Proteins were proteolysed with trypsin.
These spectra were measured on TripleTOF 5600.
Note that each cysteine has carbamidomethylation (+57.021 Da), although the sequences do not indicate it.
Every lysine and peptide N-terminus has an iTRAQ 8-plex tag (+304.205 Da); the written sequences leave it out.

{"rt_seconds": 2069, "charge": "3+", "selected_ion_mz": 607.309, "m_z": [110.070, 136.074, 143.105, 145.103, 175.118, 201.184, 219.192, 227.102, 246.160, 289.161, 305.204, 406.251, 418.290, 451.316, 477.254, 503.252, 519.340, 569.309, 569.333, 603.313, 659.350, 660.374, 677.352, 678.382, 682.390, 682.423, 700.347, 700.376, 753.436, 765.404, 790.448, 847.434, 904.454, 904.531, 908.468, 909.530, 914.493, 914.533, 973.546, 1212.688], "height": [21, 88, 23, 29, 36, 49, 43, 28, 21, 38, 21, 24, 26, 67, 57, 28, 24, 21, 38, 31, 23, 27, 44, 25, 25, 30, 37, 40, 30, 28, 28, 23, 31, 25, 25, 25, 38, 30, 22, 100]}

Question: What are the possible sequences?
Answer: TYIAYGFPEELGR (99%)

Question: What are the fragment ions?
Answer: imm(Y) 136.074 | y1 175.118 | b2 569.333 | y5 603.313 | y6 700.376 | b4 753.436 | y7 847.434 | y8 904.454 | b6 973.546

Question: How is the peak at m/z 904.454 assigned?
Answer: Peak at m/z 904.454, assigned y8: the last 8 residues (GFPEELGR), charge 1+.

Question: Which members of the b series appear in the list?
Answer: b2, b4 and b6.

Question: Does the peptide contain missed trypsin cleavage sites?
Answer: None.